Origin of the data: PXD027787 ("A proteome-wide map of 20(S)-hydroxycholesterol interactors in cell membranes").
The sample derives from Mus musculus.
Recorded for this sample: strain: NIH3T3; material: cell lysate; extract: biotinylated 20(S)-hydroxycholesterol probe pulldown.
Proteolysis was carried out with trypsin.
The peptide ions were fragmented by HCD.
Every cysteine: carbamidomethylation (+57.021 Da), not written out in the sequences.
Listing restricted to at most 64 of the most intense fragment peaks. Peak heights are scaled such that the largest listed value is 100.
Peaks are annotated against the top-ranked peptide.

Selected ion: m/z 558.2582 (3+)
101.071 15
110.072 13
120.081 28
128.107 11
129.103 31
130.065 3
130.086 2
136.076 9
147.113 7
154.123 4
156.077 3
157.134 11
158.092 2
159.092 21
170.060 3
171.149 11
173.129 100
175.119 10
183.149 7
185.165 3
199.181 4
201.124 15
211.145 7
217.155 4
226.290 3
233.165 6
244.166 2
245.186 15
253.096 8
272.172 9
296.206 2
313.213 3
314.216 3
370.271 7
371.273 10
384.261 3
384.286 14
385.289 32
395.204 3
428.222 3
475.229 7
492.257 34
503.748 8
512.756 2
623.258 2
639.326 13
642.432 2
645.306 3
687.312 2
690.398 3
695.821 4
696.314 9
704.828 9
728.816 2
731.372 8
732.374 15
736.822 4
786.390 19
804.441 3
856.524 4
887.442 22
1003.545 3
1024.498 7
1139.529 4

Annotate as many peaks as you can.
- imm(H), 110.072
- imm(F), 120.081
- imm(Y), 136.076
- y1-NH3, 158.092
- imm(W), 159.092
- a2, 173.129
- y1, 175.119
- b2, 201.124
- y3, 395.204
- y4-NH3, 475.229
- y4, 492.257
- y8-H2O 2+, 503.748
- y8 2+, 512.756
- y5, 639.326
- y11-CH4SO 2+, 704.828
- y11 2+, 736.822
- y6, 786.390
- y7, 887.442
- y8, 1024.498
- y9, 1139.529

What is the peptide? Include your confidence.
TVWM(ox)DHTFFPGYR
Assignment confidence: 99%

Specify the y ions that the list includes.
y1, y3, y4, y5, y6, y7, y8, y9 and y11.

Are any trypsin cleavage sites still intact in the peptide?
None.

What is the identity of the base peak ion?
The ion a2 accounts for m/z 173.129: the first 2 residues (TV), charge 1+, minus CO.

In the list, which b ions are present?
b2.